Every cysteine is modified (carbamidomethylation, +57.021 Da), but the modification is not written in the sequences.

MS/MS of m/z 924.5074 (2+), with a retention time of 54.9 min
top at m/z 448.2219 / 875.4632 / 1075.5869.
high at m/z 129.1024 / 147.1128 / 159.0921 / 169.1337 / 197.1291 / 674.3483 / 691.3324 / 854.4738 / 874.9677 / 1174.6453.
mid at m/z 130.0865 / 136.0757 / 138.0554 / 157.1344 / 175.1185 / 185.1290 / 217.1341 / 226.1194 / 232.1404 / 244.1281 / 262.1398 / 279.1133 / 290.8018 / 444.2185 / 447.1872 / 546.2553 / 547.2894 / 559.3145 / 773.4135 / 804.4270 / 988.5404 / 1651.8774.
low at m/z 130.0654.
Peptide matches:
  VPFSDKVSLALGSVWDK | secure, 99%
Modified residues: none; Molecular formula: C86H134N20O25; Precursor error: +9.4 ppm; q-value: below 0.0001; From protein: Glucosidase II alpha-subunit (Q9R1N7); Location: 3-19; Organism: Mus musculus
Matched peaks:
147.1128: y1
262.1398: y2
448.2219: y3
547.2894: y4
691.3324: y6
804.4270: y7
875.4632: y8
988.5404: y9
1075.5869: y10
1174.6453: y11
1651.8774: y15
874.9677: y16++
197.1291: b2
546.2553: b5
674.3483: b6
773.4135: b7
129.1024: y1-H2O
130.0865: y1-NH3
244.1281: y2-H2O
169.1337: a2
157.1344: LA-CO internal
185.1290: LA internal
447.1872: PFSD internal
159.0921: immonium W

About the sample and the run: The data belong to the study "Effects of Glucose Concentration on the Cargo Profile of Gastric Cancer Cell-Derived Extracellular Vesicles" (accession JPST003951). The sample was prepared from Mus musculus. Sample details: strain: GAN-KP gastric cancer cells; material: extracellular vesicles from conditioned medium. Proteins were digested with trypsin. Acquisition instrument: Q Exactive.